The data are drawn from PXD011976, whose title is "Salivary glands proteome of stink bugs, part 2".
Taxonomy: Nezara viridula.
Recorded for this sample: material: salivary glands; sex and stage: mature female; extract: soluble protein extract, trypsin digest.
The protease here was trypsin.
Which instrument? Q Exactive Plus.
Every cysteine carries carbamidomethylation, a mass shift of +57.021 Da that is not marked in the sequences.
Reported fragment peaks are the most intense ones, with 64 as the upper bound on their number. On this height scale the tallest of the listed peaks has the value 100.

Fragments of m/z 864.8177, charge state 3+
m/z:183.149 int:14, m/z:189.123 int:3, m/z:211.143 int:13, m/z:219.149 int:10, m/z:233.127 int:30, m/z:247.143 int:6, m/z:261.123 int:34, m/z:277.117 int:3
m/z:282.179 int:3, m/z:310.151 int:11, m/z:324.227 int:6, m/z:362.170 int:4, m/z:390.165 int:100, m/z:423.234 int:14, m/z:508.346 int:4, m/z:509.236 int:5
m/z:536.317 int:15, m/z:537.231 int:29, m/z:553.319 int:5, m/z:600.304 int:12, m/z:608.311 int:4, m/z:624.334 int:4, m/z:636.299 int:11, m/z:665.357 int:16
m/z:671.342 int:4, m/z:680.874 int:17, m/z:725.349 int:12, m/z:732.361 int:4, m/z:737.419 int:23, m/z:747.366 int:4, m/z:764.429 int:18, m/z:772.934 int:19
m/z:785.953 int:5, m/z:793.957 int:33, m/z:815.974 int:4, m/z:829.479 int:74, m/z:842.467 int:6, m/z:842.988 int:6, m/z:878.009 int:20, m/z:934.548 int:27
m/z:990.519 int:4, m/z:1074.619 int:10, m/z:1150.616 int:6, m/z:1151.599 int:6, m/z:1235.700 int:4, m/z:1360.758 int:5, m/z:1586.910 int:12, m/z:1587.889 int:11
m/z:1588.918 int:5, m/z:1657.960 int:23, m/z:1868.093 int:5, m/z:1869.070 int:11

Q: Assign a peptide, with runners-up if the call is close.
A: TAHLIEVKEEPILLAPIPYEFVA
Match probability: 99%

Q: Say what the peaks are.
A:
m/z 183.149: internal-PI-CO
m/z 189.123: y2+
m/z 211.143: internal-PI
m/z 219.149: internal-FV-CO
m/z 233.127: internal-PY-CO
m/z 247.143: internal-FV
m/z 261.123: internal-PY
m/z 277.117: internal-EF
m/z 282.179: internal-LAP
m/z 310.151: b3+
m/z 324.227: internal-PIL
m/z 390.165: internal-PYE
m/z 423.234: b4+
m/z 508.346: internal-PILLA
m/z 536.317: b5+
m/z 537.231: internal-PYEF
m/z 600.304: internal-PIPYE
m/z 624.334: b11++
m/z 636.299: internal-PYEFV
m/z 665.357: b6+
m/z 680.874: b12++
m/z 725.349: y6+
m/z 737.419: b13++
m/z 747.366: internal-PIPYEF
m/z 764.429: b7+
m/z 793.957: b14++
m/z 829.479: b15++
m/z 878.009: b16++
m/z 934.548: b17++
m/z 1150.616: b10+
m/z 1360.758: b12+
m/z 1586.910: b14+
m/z 1657.960: b15+
m/z 1868.093: b17+

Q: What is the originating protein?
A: Large ribosomal subunit protein eL21 (NEZAVI_LOCUS5295, A0A9P0H4K8), residues 137 to 159.

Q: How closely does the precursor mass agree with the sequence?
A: The error is +2.4 ppm relative to the theoretical m/z of 864.8156.

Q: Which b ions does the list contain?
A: b3, b4, b5, b6, b7, b10, b11, b12, b13, b14, b15, b16 and b17.